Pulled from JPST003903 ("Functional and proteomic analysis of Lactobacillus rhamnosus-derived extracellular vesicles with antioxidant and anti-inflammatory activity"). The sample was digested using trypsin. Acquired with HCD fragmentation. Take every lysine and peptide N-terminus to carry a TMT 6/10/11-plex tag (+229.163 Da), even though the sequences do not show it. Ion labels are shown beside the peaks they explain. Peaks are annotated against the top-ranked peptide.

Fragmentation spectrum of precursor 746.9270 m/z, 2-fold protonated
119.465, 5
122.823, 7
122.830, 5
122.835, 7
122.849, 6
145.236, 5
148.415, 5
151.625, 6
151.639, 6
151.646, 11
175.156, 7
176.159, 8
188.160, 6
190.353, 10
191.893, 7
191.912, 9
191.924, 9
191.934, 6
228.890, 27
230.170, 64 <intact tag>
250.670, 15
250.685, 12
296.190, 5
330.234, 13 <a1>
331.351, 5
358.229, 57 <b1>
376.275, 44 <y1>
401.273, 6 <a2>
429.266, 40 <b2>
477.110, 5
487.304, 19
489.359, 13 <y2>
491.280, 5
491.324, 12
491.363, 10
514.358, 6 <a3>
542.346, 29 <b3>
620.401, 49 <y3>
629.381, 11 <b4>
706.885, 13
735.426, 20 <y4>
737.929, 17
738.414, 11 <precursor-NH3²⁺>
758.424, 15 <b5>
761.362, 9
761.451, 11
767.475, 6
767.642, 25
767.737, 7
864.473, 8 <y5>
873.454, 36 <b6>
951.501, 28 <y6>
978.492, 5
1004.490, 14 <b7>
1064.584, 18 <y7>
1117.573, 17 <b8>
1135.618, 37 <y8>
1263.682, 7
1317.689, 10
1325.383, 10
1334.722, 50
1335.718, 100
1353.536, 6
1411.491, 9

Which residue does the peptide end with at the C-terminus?
Lysine, i.e. K.

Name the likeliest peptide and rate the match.
  QALSEDMLK, very strong, 99%

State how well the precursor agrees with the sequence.
A theoretical m/z of 746.9259 puts the error at +1.5 ppm.